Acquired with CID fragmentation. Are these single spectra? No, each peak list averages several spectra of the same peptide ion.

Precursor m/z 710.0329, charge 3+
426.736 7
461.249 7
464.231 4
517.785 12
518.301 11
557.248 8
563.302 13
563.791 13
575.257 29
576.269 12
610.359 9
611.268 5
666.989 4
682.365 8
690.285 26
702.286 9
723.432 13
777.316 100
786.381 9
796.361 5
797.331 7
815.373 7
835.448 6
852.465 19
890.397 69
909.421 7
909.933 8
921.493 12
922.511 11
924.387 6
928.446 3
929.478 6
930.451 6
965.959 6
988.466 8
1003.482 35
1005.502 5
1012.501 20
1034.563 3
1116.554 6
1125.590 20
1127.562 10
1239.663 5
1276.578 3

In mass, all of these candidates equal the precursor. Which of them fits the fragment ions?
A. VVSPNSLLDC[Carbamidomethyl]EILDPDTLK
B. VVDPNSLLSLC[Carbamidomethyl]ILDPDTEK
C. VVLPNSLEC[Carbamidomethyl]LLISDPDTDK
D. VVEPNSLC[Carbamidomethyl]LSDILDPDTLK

C - VVLPNSLEC[Carbamidomethyl]LLISDPDTDK. Tally of matched b and y ions: 0 for A, 1 for B, 12 for C and 2 for D.

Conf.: high, 99%
What each peak is: 557.248 is y5-H2O | 575.257 is y5 | 576.269 is y5+i | 610.359 is b6 | 690.285 is y6 | 723.432 is b7 | 777.316 is y7 | 835.448 is b8-NH3 | 852.465 is b8 | 890.397 is y8 | 1003.482 is y9 | 1012.501 is b9 | 1116.554 is y10 | 1125.590 is b10 | 1276.578 is y11